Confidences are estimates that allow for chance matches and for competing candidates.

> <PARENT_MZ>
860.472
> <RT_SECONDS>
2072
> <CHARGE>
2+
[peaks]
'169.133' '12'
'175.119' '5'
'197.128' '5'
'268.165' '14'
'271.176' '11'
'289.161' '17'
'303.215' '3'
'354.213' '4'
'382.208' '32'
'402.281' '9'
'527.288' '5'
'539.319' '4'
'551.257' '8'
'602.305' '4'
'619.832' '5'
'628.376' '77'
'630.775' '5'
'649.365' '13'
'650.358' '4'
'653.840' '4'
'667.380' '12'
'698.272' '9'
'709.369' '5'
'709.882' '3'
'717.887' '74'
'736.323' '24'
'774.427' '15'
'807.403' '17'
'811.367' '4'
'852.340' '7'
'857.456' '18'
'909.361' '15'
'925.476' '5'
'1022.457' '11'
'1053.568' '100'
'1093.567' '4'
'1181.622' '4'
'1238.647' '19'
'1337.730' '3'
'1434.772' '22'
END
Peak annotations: 303.215 (y2 +RK), 402.281 (y3 +V), 628.376 (y5 +PE), 857.456 (y8 +GGD), 1053.568 (y10 +PV), 527.288 (y10^2+), 1181.622 (y11 +Q), 1238.647 (y12 +G), 619.832 (y12^2+), 1337.730 (y13 +V), 1434.772 (y14 +P), 717.887 (y14^2+), 774.427 (y15^2+ +L), 539.319 (b6), 667.380 (b7 +Q), 709.369 (y14-NH3^2+), 268.165 (b3-H2O), 649.365 (b7-H2O), 650.358 (b7-NH3), 169.133 (int. PV-CO), 197.128 (int. PV), 382.208 (int. PVGQ)
ID: ATLPVGQPVGGDPEVRK [firm]
Chemical formula: C75H126N22O24
Theoretical neutral mass: 1718.9315 Da
Intensity explained: 75%
Bonds covered: 10 of 16
Precursor neutral mass: 1718.929 Da

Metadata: The biological material was derived from Homo sapiens. For these spectra the fragmentation method was HCD.